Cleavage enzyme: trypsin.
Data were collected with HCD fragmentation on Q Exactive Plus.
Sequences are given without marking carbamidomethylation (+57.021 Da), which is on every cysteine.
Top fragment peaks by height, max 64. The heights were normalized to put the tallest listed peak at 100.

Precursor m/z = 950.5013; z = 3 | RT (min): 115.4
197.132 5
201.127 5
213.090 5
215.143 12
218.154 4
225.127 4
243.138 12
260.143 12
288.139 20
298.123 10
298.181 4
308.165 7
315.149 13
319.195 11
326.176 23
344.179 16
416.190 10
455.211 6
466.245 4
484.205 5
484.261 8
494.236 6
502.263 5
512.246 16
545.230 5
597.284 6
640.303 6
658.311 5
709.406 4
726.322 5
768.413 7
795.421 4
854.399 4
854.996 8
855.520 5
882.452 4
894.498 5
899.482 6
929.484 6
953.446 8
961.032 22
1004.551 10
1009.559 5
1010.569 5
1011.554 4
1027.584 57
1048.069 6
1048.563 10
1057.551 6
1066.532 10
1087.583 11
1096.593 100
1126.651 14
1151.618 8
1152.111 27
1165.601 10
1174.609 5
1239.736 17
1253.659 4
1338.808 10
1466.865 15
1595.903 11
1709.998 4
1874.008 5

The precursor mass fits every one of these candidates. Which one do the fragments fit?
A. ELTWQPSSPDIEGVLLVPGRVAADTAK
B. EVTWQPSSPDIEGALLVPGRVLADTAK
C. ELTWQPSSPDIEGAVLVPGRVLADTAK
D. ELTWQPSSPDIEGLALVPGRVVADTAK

Option C. Per candidate, the matched b and y ions number 13 for A, 6 for B, 15 for C and 13 for D.

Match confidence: fairly confident, 90%
Peak annotations:
y3	319.195
b3	344.179
int TWQ	416.190
int PDIE	455.211
int PSSPD	484.205
b4-H2O	512.246
int PSSPDI	597.284
b5-H2O	640.303
b5	658.311
y17^2	854.996
y19^2	961.032
y20^2	1004.551
y10	1027.584
y21^2	1048.069
y21^2 iso1	1048.563
y22-H2O^2	1087.583
y22^2	1096.593
y11	1126.651
y23-H2O^2	1151.618
y23-NH3^2	1152.111
y12	1239.736
y24^2	1253.659
y13	1338.808
y15	1466.865
y16	1595.903